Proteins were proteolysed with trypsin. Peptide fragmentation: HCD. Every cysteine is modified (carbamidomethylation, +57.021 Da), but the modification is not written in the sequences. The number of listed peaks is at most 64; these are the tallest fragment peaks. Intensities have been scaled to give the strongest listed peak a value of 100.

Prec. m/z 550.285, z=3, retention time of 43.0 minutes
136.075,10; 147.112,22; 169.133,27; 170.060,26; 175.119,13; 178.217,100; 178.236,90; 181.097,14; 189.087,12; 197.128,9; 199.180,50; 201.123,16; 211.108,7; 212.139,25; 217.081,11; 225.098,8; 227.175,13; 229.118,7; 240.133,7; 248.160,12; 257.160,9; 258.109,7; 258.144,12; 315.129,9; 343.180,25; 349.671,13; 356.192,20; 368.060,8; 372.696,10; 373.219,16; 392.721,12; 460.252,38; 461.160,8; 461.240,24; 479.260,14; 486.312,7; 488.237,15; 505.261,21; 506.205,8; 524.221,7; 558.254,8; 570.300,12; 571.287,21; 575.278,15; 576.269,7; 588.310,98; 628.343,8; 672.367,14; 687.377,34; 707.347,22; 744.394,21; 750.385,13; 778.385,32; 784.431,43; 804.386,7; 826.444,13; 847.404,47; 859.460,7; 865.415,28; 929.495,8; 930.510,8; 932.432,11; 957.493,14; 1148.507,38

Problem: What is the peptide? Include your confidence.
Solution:
1. DLIHGGGGASPVQSPTR - 0.99

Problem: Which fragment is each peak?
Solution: 588.310 -> y5 | 847.404 -> b10-H2O | 784.431 -> y7 | 460.252 -> y4 | 687.377 -> y6 | 778.385 -> b9 | 865.415 -> b10 | 707.347 -> b8 | 571.287 -> y5-NH3 | 356.192 -> y3-NH3 | 201.123 -> a2 | 373.219 -> y3 | 479.260 -> b4 | 750.385 -> a9 | 175.119 -> y1 | 392.721 -> y7^2 | 570.300 -> y5-H2O | 240.133 -> b4^2 | 211.108 -> b2-H2O | 229.118 -> b2

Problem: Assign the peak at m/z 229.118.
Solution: m/z 229.118 represents b2, namely the first 2 residues (DL), charge 1+.

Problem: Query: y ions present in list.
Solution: y1, y3, y4, y5, y6 and y7.

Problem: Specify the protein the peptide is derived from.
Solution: O-fucosyltransferase 15 (OFUT15, F4HYR4), residues 21 to 37 (other genes whose proteins hold it: 2).

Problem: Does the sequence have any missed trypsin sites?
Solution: There are none.